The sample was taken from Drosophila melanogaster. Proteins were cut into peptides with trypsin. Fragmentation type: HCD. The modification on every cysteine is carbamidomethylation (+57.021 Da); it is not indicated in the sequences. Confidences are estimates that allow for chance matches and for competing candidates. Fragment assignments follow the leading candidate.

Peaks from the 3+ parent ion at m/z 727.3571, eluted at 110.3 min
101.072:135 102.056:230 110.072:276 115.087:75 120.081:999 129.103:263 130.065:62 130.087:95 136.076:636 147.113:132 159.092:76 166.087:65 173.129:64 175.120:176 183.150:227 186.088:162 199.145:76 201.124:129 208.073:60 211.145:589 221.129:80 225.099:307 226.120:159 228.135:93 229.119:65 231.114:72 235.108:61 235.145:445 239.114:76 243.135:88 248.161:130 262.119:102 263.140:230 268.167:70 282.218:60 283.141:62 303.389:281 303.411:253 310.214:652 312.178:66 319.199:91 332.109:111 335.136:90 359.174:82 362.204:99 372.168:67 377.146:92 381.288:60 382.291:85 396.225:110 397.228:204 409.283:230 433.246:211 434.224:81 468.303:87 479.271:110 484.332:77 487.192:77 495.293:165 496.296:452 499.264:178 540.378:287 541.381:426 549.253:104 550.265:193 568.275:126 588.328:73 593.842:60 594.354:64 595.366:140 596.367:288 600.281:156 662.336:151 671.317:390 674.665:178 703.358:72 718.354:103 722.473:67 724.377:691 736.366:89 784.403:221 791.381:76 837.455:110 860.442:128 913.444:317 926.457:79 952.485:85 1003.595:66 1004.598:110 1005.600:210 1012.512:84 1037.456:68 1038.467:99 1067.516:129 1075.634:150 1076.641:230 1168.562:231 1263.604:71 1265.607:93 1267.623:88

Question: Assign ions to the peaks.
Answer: y1 (147.113); y4 (362.204); y5 (499.264); y7 (724.377); y8 (837.455); y9 (952.485); y10 (1067.516); y11 (1168.562); y12 (1267.623); b2 (225.099); b3 (372.168); b4 (487.192); b5 (600.281); b6 (671.317); b7 (784.403); b8 (913.444); b9 (1012.512); y1-H2O (129.103); y1-NH3 (130.087); int(TDD) (332.109); imm. Q (101.072); imm. E (102.056); imm. H (110.072); imm. F (120.081)

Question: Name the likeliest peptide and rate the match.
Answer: {"SHFDLAIEVTDDLPQHGTGK": "very likely"}

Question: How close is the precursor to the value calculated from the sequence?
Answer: The theoretical value, m/z 727.3588, yields a relative error of -2.3 ppm.